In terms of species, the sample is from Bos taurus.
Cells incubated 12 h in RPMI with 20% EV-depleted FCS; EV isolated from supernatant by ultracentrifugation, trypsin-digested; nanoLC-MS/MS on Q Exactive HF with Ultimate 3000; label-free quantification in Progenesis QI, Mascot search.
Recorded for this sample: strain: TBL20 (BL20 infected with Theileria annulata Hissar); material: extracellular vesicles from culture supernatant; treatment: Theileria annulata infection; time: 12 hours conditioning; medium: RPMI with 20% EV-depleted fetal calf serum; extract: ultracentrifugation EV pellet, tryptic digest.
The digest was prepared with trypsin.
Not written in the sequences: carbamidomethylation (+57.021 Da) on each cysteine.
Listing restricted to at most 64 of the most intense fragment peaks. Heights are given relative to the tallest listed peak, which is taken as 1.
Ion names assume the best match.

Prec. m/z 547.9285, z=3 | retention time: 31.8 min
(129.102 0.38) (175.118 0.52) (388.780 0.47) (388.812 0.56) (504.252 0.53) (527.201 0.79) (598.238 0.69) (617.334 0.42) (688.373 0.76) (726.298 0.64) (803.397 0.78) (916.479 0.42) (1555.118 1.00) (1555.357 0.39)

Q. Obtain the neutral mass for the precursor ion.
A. Subtract 1.00728 from the m/z and multiply the result by 3: 1640.764 Da.

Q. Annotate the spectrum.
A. 175.118 is y1 +R; 504.252 is y4 +NSQ; 617.334 is y5 +L; 688.373 is y6 +A; 803.397 is y7 +D; 916.479 is y8 +L; 527.201 is b5; 598.238 is b6 +A; 726.298 is b7 +Q

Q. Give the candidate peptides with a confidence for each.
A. HGTCAAQLDALNSQR, probability 0.99

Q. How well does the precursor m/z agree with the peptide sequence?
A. Computed m/z 547.9302, giving -3.2 ppm error.

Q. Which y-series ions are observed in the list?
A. y1, y4, y5, y6, y7 and y8.

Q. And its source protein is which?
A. RNASET2 protein (RNASET2, Q0III8), residues 159 to 173.